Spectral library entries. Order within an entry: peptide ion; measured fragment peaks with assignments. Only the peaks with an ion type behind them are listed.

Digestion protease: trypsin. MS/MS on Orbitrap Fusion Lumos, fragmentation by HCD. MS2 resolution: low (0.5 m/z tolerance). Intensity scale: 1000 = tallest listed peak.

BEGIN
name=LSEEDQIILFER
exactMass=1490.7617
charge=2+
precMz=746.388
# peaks
• 201.10|507 = b2+
• 431.21|405 = a4+
• 451.35|771 = y3+
• 564.42|543 = y4+
• 660.50|385 = y5-NH3+
• 677.44|1000 = y5+
• 678.42|397 = y5+ 13C
• 685.27|403 = b6-NH3+
• 790.48|468 = y6+
• 918.61|398 = y7+
• 1033.63|533 = y8+
• 1162.58|354 = y9+
• 1291.69|397 = y10+
END
Confidence: 0.99

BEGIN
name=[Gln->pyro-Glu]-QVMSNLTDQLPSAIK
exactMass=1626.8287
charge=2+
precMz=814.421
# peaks
• 243.16|184 = y2-NH3+
• 260.23|160 = y2+
• 314.31|164 = a3+ or y3-NH3+
• 342.17|376 = b3+
• 515.33|1000 = y5+
• 516.31|377 = y5+ 13C
• 526.32|184 = b5-NH3+
• 628.43|298 = y6+
• 656.37|451 = b6+
• 740.44|144 = b7-NH3+
• 756.47|191 = y7+
• 805.65|198 = precursor-H2O++
• 871.49|376 = y8+
• 972.57|639 = y9+
• 973.54|298 = y9+ 13C
END
Confidence: 0.99